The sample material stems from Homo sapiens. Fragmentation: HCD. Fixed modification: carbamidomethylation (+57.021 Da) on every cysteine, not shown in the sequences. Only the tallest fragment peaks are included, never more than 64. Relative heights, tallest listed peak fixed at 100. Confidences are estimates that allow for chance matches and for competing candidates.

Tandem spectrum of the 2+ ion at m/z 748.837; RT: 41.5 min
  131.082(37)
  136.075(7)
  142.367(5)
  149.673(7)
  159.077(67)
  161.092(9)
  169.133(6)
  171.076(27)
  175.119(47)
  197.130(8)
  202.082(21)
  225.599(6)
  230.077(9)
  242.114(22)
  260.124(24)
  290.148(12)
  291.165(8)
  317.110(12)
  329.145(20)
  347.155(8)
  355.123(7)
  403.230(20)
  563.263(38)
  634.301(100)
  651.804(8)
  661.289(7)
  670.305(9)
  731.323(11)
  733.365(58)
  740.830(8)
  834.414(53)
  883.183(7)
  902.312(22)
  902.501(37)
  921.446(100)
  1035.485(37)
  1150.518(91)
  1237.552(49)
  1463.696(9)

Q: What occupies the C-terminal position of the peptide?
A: That is arginine (R).

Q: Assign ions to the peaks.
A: {"175.119": "y1 +R", "290.148": "y2 +D", "403.230": "y3 +I", "563.263": "y4 +C", "634.301": "y5 +A", "733.365": "y6 +V", "834.414": "y7 +T", "921.446": "y8 +S", "1035.485": "y9 +N", "1150.518": "y10 +N(deam)", "1237.552": "y11 +S", "159.077": "b2 +SA", "260.124": "b3 +T", "347.155": "b4 +S", "661.289": "y12-NH3 2+", "242.114": "b3-H2O", "329.145": "b4-H2O", "131.082": "a2", "202.082": "internal NS", "230.077": "internal N(deam)N", "317.110": "internal SN(deam)N"}

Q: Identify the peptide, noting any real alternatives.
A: SATSN(deam)NSTVACIDR
Probability correct: 0.98
Also possible: none

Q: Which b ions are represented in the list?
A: b2, b3 and b4.

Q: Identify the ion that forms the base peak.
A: Assignment for m/z 634.301: y5, i.e. the last 5 residues (ACIDR), charge 1+.